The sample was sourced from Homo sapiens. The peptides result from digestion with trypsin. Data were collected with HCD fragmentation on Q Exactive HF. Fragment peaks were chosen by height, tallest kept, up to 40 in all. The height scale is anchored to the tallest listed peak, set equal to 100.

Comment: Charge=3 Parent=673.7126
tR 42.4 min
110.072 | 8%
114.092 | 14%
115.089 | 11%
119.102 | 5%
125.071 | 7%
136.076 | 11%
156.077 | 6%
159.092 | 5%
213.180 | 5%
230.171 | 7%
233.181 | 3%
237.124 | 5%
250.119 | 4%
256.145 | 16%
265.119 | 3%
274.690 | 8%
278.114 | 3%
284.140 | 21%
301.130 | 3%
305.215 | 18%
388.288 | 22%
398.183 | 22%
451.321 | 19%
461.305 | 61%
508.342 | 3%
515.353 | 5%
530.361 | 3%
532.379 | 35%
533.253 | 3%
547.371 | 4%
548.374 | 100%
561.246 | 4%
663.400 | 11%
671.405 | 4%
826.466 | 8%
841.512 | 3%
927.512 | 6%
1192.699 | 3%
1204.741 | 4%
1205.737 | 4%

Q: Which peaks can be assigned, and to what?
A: 451.321 = y1 +K[+304.2071] | 548.374 = y2 +P | 274.690 = y2++ | 663.400 = y3 +D | 826.466 = y4 +Y | 927.512 = y5 +T | 532.379 = b2 +VK[+304.2071] | 530.361 = y2-H2O | 515.353 = b2-NH3 | 237.124 = internal YT-CO | 250.119 = internal NY-CO | 256.145 = internal PW-CO | 265.119 = internal YT | 278.114 = internal NY | 284.140 = internal PW | 301.130 = internal WN | 398.183 = internal PWN | 561.246 = internal PWNY | 136.076 = imm Y | 159.092 = imm W | 305.215 = whole tag

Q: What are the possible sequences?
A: VK[+304.2071]PWNYTYDPK[+304.2071]
Probability correct: 0.99
Next best: none

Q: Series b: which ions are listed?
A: b2.

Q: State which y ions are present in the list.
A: y1, y2, y3, y4 and y5.